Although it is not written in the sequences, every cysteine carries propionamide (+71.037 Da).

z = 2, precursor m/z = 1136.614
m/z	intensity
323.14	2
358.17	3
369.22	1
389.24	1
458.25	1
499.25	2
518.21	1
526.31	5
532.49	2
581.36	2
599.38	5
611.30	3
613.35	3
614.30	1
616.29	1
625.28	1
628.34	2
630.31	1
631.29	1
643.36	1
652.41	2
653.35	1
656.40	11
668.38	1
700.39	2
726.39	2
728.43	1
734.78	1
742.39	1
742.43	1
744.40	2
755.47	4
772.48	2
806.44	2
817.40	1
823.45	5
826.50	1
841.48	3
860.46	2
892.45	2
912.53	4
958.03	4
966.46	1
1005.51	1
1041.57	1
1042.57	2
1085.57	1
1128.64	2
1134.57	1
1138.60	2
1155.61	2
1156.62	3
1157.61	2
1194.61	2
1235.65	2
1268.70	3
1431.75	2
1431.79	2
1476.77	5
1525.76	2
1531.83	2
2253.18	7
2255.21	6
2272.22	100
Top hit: LEDLASLVYLNESSVLHTLR
Confidence in the match: very likely
Modifications: none
Backbone bonds with an ion: 8 of 19
Species: Homo sapiens
Ion assignments:
b3 358.17
y4 526.31
b6-H2O 611.30
b7 742.39
b8-H2O 823.45
b8 841.48
y8 912.53
y17++ 958.03
y9 1041.57
y10-NH3 1138.60
y10 1155.61
y11 1268.70
y12 1431.75
prec 2272.22

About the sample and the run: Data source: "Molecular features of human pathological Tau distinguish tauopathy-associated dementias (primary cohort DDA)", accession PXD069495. The biological source of the sample is Homo sapiens. The sample: material: cerebral cortex; clinical group: chronic traumatic encephalopathy; extract: sarkosyl-insoluble fraction. Digestion was done with trypsin. The instrument in this experiment was timsTOF Pro.